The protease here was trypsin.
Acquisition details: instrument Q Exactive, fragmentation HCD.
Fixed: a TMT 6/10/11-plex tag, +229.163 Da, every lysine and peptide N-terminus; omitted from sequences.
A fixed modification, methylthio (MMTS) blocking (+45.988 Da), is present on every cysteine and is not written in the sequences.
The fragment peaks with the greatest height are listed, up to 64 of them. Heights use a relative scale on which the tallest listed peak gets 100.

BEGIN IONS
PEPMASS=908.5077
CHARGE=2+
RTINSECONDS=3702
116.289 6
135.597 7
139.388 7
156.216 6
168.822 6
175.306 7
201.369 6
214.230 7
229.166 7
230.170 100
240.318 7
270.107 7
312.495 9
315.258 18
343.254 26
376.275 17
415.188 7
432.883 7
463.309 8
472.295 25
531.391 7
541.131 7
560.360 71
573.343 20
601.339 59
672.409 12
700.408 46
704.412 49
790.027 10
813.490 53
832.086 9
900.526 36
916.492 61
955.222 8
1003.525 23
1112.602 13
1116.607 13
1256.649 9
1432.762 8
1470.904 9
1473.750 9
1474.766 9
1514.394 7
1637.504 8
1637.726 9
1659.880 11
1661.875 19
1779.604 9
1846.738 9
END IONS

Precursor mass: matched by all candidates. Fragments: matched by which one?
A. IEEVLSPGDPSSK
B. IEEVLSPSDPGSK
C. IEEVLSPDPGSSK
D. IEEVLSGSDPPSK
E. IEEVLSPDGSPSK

Which one? E, IEEVLSPDGSPSK.

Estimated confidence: confident, 99%
Ions assigned: 230.17 = tag ion; 560.36 = y3; 916.49 = y7; 601.34 = b3; 813.49 = b5; 704.41 = y5; 700.41 = b4; 900.53 = b6; 343.25 = b1; 472.30 = b2; 1003.53 = y8; 573.34 = a3; 315.26 = a1; 376.28 = y1; 1112.60 = b8; 1116.61 = y9; 672.41 = a4; 1474.77 = y12 iso1; 1256.65 = b10; 1473.75 = y12; 463.31 = y2; 270.11 = int. PDG